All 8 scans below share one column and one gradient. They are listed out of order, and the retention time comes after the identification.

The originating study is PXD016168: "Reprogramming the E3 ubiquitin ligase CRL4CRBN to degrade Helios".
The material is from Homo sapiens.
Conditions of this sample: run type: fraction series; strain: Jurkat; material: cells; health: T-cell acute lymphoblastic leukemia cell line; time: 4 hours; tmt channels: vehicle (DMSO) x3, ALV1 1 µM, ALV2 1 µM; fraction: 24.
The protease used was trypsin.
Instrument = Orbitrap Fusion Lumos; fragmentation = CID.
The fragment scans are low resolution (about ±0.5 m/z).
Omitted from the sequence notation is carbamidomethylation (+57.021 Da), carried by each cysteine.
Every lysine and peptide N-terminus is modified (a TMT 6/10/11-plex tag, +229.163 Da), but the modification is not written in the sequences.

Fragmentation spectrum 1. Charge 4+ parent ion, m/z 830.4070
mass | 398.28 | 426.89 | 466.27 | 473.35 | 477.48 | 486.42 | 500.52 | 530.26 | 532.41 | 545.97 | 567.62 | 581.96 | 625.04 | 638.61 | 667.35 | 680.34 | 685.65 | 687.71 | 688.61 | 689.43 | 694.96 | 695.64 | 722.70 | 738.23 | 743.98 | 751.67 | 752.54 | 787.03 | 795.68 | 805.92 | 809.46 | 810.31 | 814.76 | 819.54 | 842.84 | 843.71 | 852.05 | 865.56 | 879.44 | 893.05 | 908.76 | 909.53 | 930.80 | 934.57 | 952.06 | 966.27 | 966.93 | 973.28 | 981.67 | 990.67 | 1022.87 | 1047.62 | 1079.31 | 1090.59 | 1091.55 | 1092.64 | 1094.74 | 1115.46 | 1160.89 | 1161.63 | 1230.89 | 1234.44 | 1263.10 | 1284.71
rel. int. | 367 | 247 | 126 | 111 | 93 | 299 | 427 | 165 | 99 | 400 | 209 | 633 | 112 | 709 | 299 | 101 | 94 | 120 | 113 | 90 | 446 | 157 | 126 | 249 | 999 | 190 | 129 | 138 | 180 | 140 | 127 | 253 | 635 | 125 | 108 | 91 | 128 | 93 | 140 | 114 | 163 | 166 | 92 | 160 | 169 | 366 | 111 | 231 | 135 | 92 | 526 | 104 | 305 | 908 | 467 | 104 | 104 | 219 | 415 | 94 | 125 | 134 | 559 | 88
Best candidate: ANDHQGFYLLNSIIEHM[+15.9949]PPESVDQYR
Estimated confidence: 0.99
Assignments: 466.27 [y3], 680.34 [y5], 1090.59 [y9], 545.97 [y9++], 865.56 [y14++], 966.27 [y16++], 1022.87 [y17++], 1079.31 [y18++], 1160.89 [y19++], 1234.44 [y20++], 1263.10 [y21++], 930.80 [y23+++], 530.26 [b3], 667.35 [b4], 426.89 [b6++], 500.52 [b7++], 581.96 [b8++], 638.61 [b9++], 852.05 [b13++], 908.76 [b14++], 973.28 [b15++], 1115.46 [b17++], 743.98 [b17+++], 952.06 [b23+++], 398.28 [b5++ or b2-NH3], 694.96 [b10++ or b16+++], 795.68 [b12++ or b5], 1091.55 [y9 13C]
Elution time: 172.5 minutes

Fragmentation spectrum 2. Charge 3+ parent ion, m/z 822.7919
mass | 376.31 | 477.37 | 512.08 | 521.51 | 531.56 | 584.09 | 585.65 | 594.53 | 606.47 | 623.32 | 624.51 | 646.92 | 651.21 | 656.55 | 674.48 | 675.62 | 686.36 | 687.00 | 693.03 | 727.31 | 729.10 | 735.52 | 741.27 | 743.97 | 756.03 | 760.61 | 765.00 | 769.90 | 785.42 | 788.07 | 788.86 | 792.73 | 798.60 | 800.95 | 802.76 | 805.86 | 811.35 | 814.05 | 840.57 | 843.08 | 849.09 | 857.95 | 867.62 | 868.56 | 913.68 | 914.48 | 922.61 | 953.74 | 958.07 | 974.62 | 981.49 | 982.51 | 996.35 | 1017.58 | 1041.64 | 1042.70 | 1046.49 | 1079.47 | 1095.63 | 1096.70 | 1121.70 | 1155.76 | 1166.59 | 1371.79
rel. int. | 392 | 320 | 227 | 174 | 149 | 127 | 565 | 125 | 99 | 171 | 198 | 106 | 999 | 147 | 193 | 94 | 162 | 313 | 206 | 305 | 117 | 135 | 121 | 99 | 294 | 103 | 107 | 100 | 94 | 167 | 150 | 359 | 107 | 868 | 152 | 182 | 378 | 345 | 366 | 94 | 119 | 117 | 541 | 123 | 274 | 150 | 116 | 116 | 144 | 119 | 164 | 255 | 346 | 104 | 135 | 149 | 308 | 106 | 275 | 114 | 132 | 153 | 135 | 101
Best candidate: NAIQLLASFLANNPFSCK
Estimated confidence: 0.99
Assignments: 376.31 [y1], 623.32 [y3], 867.62 [y5], 981.49 [y6], 1095.63 [y7], 1166.59 [y8], 584.09 [y8++], 792.73 [y12++], 656.55 [b4], 953.74 [b7], 477.37 [b7++], 594.53 [b9++], 651.21 [b10++], 1371.79 [b11], 686.36 [b11++], 800.95 [b13++], 849.09 [b14++], 922.61 [b15++], 1046.49 [b17++], 585.65 [b9-H2O++], 913.68 [b15-H2O++], 868.56 [y5 13C], 1096.70 [y7 13C]
Elution time: 188.0 minutes

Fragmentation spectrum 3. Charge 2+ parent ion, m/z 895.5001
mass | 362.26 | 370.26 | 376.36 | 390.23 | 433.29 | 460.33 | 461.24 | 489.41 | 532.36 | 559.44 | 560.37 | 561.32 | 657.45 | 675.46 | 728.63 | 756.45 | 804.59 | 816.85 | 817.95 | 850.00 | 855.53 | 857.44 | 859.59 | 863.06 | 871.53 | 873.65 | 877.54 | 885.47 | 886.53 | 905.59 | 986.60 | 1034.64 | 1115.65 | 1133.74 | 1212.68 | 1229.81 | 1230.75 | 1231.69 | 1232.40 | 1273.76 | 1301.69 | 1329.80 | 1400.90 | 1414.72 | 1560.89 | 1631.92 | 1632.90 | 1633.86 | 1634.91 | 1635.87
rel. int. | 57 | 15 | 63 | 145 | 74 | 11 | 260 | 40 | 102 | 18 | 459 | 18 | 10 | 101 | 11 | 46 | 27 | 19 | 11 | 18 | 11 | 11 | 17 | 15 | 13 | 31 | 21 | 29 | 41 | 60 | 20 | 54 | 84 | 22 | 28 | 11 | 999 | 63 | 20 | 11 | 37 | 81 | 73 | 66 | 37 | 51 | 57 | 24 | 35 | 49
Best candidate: CAVPVETEWLK
Estimated confidence: 0.99
Assignments: 376.36 [y1], 489.41 [y2], 675.46 [y3], 804.59 [y4], 905.59 [y5], 1034.64 [y6], 1133.74 [y7], 1230.75 [y8], 1329.80 [y9], 1400.90 [y10], 390.23 [b1], 461.24 [b2], 560.37 [b3], 756.45 [b5], 885.47 [b6], 986.60 [b7], 1115.65 [b8], 1301.69 [b9], 1414.72 [b10], 1212.68 [y8-H2O], 362.26 [a1], 433.29 [a2], 532.36 [a3], 886.53 [precursor-H2O++], 561.32 [b3 13C], 1231.69 [y8 13C]
Elution time: 149.3 minutes

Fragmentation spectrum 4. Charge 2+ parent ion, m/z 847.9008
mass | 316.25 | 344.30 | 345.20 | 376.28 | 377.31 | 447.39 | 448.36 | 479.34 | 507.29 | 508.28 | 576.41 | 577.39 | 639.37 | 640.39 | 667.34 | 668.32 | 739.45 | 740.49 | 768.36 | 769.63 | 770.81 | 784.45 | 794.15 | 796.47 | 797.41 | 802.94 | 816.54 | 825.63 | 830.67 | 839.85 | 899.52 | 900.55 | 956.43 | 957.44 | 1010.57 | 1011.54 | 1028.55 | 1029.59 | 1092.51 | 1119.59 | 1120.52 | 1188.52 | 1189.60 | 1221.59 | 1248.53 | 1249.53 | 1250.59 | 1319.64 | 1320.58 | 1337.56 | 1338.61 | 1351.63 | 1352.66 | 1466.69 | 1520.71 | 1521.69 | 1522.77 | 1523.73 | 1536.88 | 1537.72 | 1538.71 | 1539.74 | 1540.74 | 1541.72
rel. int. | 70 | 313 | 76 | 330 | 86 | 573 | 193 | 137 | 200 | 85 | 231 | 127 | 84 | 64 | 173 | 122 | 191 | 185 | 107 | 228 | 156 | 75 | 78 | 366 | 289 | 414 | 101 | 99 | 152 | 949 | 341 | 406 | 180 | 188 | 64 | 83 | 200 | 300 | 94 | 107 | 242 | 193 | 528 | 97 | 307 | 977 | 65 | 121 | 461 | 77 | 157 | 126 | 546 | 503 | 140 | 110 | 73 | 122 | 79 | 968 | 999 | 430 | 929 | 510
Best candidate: NYCECYEAK
Estimated confidence: 0.99
Assignments: 376.28 [y1], 447.39 [y2], 576.41 [y3], 739.45 [y4], 899.52 [y5], 1028.55 [y6], 1188.52 [y7], 1351.63 [y8], 344.30 [b1], 507.29 [b2], 667.34 [b3], 796.47 [b4], 956.43 [b5], 1119.59 [b6], 1248.53 [b7], 1319.64 [b8], 1010.57 [y6-H2O], 1011.54 [y6-NH3], 316.25 [a1], 479.34 [a2], 639.37 [a3], 377.31 [y1 13C], 448.36 [y2 13C], 508.28 [b2 13C]
Elution time: 38.3 minutes

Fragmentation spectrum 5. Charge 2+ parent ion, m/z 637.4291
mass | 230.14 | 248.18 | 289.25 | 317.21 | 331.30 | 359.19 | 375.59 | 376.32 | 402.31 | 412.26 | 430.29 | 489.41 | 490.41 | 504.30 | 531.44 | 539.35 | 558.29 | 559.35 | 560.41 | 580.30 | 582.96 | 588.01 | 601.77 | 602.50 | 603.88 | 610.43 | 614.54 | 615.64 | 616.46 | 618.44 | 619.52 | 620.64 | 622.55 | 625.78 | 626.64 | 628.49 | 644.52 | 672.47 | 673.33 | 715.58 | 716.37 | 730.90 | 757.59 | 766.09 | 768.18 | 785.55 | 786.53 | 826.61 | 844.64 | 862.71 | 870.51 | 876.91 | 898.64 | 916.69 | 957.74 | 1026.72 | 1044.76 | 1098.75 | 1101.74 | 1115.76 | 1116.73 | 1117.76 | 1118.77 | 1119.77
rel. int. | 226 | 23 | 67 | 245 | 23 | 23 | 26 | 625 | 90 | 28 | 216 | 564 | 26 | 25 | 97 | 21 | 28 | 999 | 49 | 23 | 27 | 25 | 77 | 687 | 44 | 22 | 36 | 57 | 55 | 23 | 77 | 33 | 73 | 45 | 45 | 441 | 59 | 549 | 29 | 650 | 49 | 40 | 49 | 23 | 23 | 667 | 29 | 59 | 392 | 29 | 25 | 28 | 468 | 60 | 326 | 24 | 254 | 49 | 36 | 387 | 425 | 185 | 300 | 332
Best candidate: SIEIIIK
Estimated confidence: 0.85
Not ruled out: SLEILLK, probability 0.15
These differ only by I and L, which have the same mass.
Assignments for the first candidate: 376.32 [y1], 489.41 [y2], 602.50 [y3], 715.58 [y4], 844.64 [y5], 957.74 [y6], 317.21 [b1], 430.29 [b2], 559.35 [b3], 672.47 [b4], 785.55 [b5], 898.64 [b6], 826.61 [y5-H2O], 412.26 [b2-H2O], 289.25 [a1], 402.31 [a2], 531.44 [a3], 757.59 [a5], 628.49 [precursor-H2O++], 490.41 [y2 13C], 560.41 [b3 13C], 673.33 [b4 13C], 786.53 [b5 13C]
Elution time: 162.5 minutes

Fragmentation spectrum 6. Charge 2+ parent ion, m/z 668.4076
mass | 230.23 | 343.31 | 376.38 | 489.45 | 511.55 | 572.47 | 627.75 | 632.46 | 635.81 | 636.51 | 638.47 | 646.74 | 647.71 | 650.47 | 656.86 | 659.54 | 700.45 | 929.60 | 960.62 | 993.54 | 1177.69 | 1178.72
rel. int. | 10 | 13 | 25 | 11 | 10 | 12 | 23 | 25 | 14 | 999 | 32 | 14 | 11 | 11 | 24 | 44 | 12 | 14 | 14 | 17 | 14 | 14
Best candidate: LTQQM[+15.9949]IK
Estimated confidence: 0.99
Assignments: 376.38 [y1], 489.45 [y2], 636.51 [y3], 343.31 [b1], 572.47 [b3], 700.45 [b4], 960.62 [b6], 659.54 [precursor-H2O++]
Elution time: 47.5 minutes

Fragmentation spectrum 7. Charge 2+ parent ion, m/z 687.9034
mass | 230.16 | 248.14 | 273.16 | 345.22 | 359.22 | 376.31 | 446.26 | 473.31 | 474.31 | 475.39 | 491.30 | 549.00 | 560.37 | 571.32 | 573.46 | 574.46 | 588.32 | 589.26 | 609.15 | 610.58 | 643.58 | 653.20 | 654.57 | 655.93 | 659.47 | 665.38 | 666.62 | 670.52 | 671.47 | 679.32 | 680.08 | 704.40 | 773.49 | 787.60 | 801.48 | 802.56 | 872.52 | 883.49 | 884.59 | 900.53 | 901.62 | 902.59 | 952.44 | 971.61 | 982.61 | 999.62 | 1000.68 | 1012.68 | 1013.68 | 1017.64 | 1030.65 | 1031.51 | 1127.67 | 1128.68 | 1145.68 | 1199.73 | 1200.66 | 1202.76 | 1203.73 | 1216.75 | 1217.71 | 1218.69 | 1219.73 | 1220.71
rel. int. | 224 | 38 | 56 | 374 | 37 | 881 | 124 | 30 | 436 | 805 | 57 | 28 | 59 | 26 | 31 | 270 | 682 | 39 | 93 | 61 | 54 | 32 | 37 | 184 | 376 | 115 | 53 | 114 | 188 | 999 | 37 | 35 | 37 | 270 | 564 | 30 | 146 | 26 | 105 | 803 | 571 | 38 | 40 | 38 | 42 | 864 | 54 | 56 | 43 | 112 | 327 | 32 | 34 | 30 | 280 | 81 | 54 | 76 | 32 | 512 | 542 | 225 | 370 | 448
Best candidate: DENVNVVK
Estimated confidence: 0.99
Assignments: 376.31 [y1], 475.39 [y2], 574.46 [y3], 787.60 [y5], 901.62 [y6], 1030.65 [y7], 345.22 [b1], 474.31 [b2], 588.32 [b3], 801.48 [b5], 900.53 [b6], 999.62 [b7], 359.22 [y1-NH3], 671.47 [y4-NH3], 884.59 [y6-NH3], 1012.68 [y7-H2O], 571.32 [b3-NH3], 883.49 [b6-NH3], 982.61 [b7-NH3], 446.26 [a2], 560.37 [a3], 773.49 [a5], 872.52 [a6], 971.61 [a7], 670.52 [y4-H2O or b4-NH3], 679.32 [precursor-H2O++], 589.26 [b3 13C], 802.56 [b5 13C], 902.59 [y6 13C], 1000.68 [b7 13C], 1031.51 [y7 13C]
Elution time: 42.8 minutes

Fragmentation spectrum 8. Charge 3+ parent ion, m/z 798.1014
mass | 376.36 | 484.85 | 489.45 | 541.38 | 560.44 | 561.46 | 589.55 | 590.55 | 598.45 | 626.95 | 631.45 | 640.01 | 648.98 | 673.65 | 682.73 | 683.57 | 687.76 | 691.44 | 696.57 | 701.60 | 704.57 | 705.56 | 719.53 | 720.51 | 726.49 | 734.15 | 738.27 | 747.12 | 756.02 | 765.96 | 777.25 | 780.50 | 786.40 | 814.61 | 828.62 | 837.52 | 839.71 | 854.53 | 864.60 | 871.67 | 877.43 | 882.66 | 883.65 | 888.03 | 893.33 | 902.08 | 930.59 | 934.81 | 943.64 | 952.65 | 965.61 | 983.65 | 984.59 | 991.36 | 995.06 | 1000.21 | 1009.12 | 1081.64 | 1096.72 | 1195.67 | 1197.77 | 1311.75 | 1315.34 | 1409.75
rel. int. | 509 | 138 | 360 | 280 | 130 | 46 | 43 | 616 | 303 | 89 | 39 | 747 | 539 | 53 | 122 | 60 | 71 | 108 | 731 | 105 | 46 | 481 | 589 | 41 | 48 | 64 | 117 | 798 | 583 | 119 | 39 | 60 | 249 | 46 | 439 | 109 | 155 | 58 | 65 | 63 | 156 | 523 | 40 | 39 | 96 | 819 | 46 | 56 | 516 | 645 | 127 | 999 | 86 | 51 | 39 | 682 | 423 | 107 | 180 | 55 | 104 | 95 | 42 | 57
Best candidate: HSSGQQNLNTITYETLK
Estimated confidence: 0.99
Assignments: 376.36 [y1], 489.45 [y2], 590.55 [y3], 719.53 [y4], 882.66 [y5], 983.65 [y6], 1096.72 [y7], 1197.77 [y8], 1311.75 [y9], 726.49 [b5], 854.53 [b6], 484.85 [b7++], 1081.64 [b8], 1195.67 [b9], 648.98 [b10++], 1409.75 [b11], 705.56 [b11++], 756.02 [b12++], 902.08 [b14++], 952.65 [b15++], 1009.12 [b16++], 701.60 [y4-H2O], 864.60 [y5-H2O], 965.61 [y6-H2O], 589.55 [b9-H2O++], 640.01 [b10-H2O++], 696.57 [b11-H2O++], 747.12 [b12-H2O++], 828.62 [b13-H2O++], 943.64 [b15-H2O++], 1000.21 [b16-H2O++], 541.38 [b3 or b8++], 598.45 [b9++ or b4], 837.52 [b13++ or b6-NH3], 893.33 [b14-H2O++ or b14-NH3++], 720.51 [y4 13C], 883.65 [y5 13C], 984.59 [y6 13C]
Elution time: 86.7 minutes